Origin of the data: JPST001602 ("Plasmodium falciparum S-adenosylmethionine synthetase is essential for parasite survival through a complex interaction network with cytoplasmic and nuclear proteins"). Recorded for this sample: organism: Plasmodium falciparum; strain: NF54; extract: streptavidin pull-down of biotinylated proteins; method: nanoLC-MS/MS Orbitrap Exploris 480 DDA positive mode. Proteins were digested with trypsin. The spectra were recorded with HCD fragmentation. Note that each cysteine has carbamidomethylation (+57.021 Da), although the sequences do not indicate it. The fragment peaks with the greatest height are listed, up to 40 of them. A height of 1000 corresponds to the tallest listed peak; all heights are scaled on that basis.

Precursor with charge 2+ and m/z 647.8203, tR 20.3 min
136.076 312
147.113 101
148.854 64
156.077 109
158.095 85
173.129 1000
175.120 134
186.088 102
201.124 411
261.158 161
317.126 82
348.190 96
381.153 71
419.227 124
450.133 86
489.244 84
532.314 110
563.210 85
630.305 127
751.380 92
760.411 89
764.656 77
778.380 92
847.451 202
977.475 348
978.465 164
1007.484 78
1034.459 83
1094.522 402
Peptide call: TVSCSDIIASNK
Conf.: very strong, 99%
Could also be: none found
Monoisotopic mass: 1293.6235 Da; Cleavages seen: 9 of 11; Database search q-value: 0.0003; Precursor neutral mass: 1293.626 Da; Termini: one end was not made by the enzyme
Peak labels: 147.11 -> y1; 173.13 -> a2; 201.12 -> b2; 261.16 -> y2; 348.19 -> y3; 419.23 -> y4; 450.13 -> internal-SCSD; 532.31 -> y5; 760.41 -> y7; 847.45 -> y8; 1007.48 -> y9; 1094.52 -> y10